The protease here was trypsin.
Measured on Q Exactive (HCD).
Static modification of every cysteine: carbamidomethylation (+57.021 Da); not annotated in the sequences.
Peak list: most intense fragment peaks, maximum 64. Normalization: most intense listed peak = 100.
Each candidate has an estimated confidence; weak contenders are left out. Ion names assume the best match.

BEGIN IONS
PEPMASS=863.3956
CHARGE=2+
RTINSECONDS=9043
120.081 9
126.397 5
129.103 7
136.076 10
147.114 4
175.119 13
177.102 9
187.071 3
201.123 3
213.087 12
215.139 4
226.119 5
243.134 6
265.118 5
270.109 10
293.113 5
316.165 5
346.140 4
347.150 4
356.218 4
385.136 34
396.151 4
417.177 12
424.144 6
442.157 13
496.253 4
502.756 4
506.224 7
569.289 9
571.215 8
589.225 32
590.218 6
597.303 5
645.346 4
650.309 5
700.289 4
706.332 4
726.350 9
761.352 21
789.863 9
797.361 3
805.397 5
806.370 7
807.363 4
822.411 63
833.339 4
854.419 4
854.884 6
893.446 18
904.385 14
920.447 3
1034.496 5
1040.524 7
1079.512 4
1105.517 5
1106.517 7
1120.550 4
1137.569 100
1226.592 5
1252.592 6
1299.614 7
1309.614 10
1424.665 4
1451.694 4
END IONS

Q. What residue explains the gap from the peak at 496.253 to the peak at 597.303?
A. Here the gap is 101.050, a match for threonine (T) with its residue mass of 101.048.

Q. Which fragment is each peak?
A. 175.119 -> y1; 496.253 -> y4; 597.303 -> y5; 822.411 -> y7; 893.446 -> y8; 1040.524 -> y9; 1137.569 -> y10; 569.289 -> y10++; 1252.592 -> y11; 1309.614 -> y12; 761.352 -> y14++; 789.863 -> y15++; 417.177 -> b4; 589.225 -> b6; 904.385 -> b9; 1120.550 -> y10-NH3; 571.215 -> b6-H2O; 177.102 -> a2; 854.884 -> precursor-NH3++; 213.087 -> PD internal; 226.119 -> PQ internal; 270.109 -> GPD internal; 316.165 -> PFA internal; 385.136 -> PDGD internal; 120.081 -> imm F; 136.076 -> imm Y

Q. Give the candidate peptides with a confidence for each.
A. FGPDGDPFAPQTSYAR [0.99]

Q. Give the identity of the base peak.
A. The ion at m/z 1137.569 is y10, corresponding to the last 10 residues (PFAPQTSYAR), charge 1+.